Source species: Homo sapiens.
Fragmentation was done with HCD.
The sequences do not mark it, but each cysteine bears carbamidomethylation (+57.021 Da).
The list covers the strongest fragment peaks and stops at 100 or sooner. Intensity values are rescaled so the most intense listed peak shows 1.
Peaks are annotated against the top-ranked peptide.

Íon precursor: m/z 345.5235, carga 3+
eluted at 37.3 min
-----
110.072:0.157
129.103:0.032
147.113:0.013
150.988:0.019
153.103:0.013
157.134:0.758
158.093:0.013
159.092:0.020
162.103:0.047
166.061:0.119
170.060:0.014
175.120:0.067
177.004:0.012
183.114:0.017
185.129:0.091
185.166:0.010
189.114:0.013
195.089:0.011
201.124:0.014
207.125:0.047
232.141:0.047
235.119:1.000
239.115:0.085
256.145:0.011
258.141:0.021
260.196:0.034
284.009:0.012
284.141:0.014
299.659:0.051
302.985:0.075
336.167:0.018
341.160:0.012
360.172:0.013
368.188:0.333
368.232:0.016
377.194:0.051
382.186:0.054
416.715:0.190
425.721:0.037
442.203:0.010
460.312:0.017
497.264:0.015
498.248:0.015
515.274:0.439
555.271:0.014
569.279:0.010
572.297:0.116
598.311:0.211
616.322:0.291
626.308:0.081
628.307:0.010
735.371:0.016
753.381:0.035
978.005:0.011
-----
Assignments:
y1: 175.120
y2: 232.141
y4: 515.274
y4++: 258.141
y5: 616.322
y6: 753.381
y6++: 377.194
y7++: 425.721
b2: 185.129
y1-NH3: 158.093
y4-H2O: 497.264
y4-NH3: 498.248
y5-H2O: 598.311
y5-H2O++: 299.659
y6-H2O: 735.371
y6-H2O++: 368.188
y7-H2O++: 416.715
a2: 157.134
int PH-CO: 207.125
int PH: 235.119
int HT: 239.115
int PW-CO: 256.145
int PW: 284.141
int PHT: 336.167
int PWG: 341.160
immonium H: 110.072
immonium W: 159.092
Rank 1: AIPHTPWGR
Confidence: 99%
Monoisotopic mass: 1033.5457 Da | Matched intensity: 83% | Protein: Protein phosphatase 1 regulatory subunit 15A (PPP1R15A, O75807) | Residues: 69-77 | Protein's organism: Homo sapiens | Order taken from the database: A1-I2, P6-W7